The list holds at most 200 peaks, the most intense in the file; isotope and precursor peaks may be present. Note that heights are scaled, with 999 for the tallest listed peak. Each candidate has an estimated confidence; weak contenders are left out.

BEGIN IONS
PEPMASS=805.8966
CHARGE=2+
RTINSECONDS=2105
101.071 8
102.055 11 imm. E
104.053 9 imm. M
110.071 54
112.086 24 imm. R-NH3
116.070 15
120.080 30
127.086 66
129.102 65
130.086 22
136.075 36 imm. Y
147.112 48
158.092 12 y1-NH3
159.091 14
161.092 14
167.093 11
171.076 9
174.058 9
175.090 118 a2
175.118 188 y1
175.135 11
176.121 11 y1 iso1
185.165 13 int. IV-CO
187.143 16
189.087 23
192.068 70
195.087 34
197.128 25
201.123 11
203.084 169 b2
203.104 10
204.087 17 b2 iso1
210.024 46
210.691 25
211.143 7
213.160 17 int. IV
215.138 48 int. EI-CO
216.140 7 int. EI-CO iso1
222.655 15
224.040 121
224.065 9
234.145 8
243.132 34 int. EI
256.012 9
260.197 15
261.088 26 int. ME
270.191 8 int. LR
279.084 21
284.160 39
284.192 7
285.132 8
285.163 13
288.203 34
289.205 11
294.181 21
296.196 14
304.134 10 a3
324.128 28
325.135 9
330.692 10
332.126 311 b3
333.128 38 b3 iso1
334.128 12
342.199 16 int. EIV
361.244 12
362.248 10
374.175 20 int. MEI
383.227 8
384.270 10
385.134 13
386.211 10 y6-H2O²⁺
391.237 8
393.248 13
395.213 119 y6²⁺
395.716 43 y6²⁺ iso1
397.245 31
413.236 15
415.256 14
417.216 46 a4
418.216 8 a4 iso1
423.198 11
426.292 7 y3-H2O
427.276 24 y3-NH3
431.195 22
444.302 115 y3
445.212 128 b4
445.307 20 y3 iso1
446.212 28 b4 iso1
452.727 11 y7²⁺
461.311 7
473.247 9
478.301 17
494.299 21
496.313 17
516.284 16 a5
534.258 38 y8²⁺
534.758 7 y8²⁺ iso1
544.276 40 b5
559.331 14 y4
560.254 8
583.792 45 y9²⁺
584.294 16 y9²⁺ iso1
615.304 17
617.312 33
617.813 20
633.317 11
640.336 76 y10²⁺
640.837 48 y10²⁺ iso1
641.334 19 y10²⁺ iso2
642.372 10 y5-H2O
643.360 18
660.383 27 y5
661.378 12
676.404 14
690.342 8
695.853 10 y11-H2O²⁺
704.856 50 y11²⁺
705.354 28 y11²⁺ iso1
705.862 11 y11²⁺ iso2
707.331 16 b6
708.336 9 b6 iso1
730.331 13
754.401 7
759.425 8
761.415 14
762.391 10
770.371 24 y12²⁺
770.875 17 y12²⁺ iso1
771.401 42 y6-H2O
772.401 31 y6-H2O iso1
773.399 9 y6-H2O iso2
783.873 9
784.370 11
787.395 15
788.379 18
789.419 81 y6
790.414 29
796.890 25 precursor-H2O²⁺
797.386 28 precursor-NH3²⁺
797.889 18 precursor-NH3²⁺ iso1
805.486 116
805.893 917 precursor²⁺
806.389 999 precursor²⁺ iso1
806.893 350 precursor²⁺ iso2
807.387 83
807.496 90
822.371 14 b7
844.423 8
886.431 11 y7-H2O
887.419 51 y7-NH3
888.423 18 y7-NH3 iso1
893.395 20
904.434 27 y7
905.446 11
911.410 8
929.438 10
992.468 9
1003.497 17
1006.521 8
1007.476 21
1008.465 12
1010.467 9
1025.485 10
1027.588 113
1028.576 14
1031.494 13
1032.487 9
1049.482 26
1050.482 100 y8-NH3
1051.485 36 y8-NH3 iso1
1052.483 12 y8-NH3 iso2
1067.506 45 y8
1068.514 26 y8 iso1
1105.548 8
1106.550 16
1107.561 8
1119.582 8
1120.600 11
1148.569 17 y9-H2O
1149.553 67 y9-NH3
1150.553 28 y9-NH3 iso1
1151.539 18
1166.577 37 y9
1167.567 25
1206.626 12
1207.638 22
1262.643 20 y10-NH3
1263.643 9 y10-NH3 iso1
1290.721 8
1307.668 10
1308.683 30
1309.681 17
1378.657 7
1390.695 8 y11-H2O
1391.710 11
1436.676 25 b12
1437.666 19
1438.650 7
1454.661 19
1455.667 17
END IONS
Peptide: AMEIVYDETDLRR
Est. probability: 99%
Alternatives: nothing close
Molecular formula: C68H111N19O24S
Error: +1.0 ppm
Share of listed intensity explained: 68%
Backbone bonds with an ion: 11 of 12
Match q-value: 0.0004
Neutral mass: 1609.779 Da

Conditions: Protein cleavage by trypsin. Spectra were acquired on Q Exactive HF.